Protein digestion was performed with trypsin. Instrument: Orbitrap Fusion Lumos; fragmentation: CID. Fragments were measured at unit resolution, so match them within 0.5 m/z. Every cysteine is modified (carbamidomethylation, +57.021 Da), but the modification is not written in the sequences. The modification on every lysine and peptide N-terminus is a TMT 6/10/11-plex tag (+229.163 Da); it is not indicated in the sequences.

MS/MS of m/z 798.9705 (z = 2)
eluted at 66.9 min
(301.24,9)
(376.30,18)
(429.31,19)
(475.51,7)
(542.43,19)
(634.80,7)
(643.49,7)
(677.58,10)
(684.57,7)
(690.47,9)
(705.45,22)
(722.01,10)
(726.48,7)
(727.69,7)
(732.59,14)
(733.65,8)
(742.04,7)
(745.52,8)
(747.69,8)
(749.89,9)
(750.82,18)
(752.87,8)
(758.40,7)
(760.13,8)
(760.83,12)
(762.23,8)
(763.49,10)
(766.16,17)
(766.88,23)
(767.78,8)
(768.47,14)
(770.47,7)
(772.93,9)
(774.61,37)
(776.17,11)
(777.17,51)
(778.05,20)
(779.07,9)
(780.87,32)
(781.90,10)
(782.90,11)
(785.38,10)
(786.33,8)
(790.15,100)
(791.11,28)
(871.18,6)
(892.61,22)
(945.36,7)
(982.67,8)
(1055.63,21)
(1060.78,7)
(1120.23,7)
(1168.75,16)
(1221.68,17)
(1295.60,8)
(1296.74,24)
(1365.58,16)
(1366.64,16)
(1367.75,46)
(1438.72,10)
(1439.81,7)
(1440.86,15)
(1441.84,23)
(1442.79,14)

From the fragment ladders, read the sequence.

The neutral mass calculated from the precursor m/z 798.9705 and charge 2+ is 1595.926 Da.

y ladder, read from the C-terminal end, beginning with water plus a proton (19.018):
y1 376.30: +357.28 = K(+229.16)
y2 475.51: +99.21 = V
y4 690.47: +214.96 = tentatively N + T, or Q + S, order unknown
y6 892.61: +202.14 = tentatively A + M, or D + S, or T + T, order unknown
y7 1055.63: +163.02 = Y
y8 1168.75: +113.12 = L/I
y9 1296.74: +127.99 = Q
Gap between the last y ion and the whole peptide (MH+): 300.19 = A with the terminal +229.16

b ladder (N-terminus first), start = proton (1.007):
b1 301.24: +300.23 = A with the terminal +229.16
b2 429.31: +128.07 = Q
b3 542.43: +113.12 = L/I
b4 705.45: +163.02 = Y
b? 1221.68: +516.23 = a gap (residues unknown)
Final b -> MH+ less water: 357.24 = K(+229.16)

What the steps support is AQLY{202.14}{214.96}VK; they leave the rest open. L stands for leucine or isoleucine, which have the same mass.

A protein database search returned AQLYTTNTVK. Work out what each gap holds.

202.14: TT, 202.095 by calculation
214.96: NT, 215.091 by calculation
Peptide mass: 1595.929 Da (calculated).

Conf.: high, 99%
Peak assignments: 376.30 (y1), 475.51 (y2), 690.47 (y4), 892.61 (y6), 1055.63 (y7), 1168.75 (y8), 1296.74 (y9), 301.24 (b1), 429.31 (b2), 542.43 (b3), 705.45 (b4), 1221.68 (b9), 790.15 (p-H2O++)